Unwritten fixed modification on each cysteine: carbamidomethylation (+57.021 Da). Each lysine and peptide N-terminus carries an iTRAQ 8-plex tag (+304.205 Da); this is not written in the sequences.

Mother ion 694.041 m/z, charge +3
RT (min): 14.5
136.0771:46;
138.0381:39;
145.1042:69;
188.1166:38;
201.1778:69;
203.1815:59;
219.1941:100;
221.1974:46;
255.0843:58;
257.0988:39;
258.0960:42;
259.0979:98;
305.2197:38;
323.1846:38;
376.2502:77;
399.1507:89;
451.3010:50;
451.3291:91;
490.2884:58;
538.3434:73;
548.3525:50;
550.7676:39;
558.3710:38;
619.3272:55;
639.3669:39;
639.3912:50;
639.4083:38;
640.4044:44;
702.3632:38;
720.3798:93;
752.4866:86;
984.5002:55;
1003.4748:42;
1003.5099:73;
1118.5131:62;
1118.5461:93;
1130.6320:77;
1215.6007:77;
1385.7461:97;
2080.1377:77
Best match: GQETPGEDPLLTSK [firm]
Elemental formula: C76[13C]14H150N22[15N]2O31
Theoretical neutral mass: 2079.1309 Da
Intensity explained: 31%
Backbone bonds with an ion: 9 of 13
Measured neutral mass: 2079.101 Da
Order taken from the database: G1-Q2, P5-E7, S13-K14
Fragment assignments: 399.1507 internal PGED | 490.2884 b2 | 538.3434 y2 | 619.3272 b3 | 639.3912 y3 | 702.3632 b4-H2O | 720.3798 b4 | 752.4866 y4 | 1003.5099 b7 | 1118.5131 b8 | 1215.6007 b9

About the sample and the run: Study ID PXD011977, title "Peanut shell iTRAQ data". The sample was prepared from Arachis hypogaea. Recorded for this sample: run type: fraction series; material: shell; extract: high-pH reversed-phase peptide fraction; itraq channels: mixed treatment conditions. Enzymatic digestion was performed using trypsin. MS/MS acquired on TripleTOF 5600.